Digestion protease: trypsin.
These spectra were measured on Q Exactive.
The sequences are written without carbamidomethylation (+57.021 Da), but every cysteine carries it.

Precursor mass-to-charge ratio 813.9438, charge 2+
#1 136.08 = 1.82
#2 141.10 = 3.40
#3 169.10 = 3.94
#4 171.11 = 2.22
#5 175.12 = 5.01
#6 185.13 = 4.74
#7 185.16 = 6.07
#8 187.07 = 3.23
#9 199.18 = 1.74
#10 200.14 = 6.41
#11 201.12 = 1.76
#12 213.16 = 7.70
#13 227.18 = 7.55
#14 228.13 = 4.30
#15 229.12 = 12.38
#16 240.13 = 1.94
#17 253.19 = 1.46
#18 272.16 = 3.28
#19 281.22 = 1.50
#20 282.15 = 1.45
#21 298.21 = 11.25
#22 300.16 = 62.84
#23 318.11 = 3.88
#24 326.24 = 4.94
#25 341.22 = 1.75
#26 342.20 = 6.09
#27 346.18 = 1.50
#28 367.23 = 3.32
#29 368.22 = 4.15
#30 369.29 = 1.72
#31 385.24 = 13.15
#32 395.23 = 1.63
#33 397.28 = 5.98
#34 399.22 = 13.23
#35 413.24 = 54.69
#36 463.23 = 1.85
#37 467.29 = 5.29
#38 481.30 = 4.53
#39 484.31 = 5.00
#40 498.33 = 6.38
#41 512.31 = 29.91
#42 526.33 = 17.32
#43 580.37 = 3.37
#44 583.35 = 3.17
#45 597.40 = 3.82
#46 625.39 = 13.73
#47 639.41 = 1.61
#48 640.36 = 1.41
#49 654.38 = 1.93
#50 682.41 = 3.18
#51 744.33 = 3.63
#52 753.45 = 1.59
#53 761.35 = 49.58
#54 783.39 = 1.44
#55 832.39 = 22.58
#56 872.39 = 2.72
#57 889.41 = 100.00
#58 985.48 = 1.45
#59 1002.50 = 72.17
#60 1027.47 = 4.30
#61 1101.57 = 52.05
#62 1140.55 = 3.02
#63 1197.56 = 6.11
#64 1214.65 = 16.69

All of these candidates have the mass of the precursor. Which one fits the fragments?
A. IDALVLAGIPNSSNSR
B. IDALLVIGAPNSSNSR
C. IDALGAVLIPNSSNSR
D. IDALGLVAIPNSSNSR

Answer: B

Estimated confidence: confident, 99%
Fragment annotation: int(AP-CO) 141.10, int(AP) 169.10, int(IG) 171.11, y(1) 175.12, int(AL) 185.13, int(LV-CO) 185.16, int(DA) 187.07, int(LL-CO) 199.18, a(2) 201.12, int(LV) 213.16, int(LL) 227.18, b(2) 229.12, a(3) 272.16, b(3)-H2O 282.15, int(ALL) 298.21, b(3) 300.16, int(LLV) 326.24, int(VIGA) 341.22, a(4) 385.24, b(4)-H2O 395.23, int(ALLV) 397.28, b(4) 413.24, y(4) 463.23, a(5) 498.33, b(5) 526.33, a(6) 597.40, b(6) 625.39, y(7)-NH3 744.33, y(7) 761.35, y(8) 832.39, y(9)-NH3 872.39, y(9) 889.41, y(10)-NH3 985.48, y(10) 1002.50, y(11) 1101.57, y(12) 1214.65